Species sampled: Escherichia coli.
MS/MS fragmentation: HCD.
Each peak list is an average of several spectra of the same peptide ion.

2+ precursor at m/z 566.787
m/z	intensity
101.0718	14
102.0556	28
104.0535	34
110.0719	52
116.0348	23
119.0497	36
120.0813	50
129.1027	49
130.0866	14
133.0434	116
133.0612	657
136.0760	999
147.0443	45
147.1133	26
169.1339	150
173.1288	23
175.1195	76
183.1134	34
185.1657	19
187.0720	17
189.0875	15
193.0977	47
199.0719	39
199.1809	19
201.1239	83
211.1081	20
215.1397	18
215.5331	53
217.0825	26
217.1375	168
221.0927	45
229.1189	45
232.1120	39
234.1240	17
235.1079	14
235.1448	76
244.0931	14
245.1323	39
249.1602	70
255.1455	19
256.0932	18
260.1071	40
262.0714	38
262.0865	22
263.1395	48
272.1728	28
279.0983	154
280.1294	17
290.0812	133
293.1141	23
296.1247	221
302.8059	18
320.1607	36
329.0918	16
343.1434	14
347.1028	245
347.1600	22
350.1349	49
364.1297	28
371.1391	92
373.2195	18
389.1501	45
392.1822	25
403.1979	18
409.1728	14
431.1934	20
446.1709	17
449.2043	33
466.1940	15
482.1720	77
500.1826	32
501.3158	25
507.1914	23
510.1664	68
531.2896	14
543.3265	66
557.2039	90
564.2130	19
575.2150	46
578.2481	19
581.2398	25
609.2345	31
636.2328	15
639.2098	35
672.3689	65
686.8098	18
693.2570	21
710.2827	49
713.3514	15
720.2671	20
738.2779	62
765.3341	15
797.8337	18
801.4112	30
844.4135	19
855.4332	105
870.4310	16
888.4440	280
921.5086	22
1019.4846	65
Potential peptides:
1. IMSEEGLTPR (90%)
Elemental formula: C47H81N13O17S; Monoisotopic mass: 1131.5594 Da; Source protein: Probable aminoglycoside efflux pump (acrD, P24177); Protein's organism: Escherichia coli; Order taken from the database: G6-L7
Peak labels:
102.0556,E immonium
104.0535,M immonium
175.1195,y1
217.1375,a2
245.1323,b2
255.1455,y2-17
272.1728,y2
373.2195,y3
543.3265,y5
672.3689,y6
801.4112,y7
870.4310,y8-18
888.4440,y8
1019.4846,y9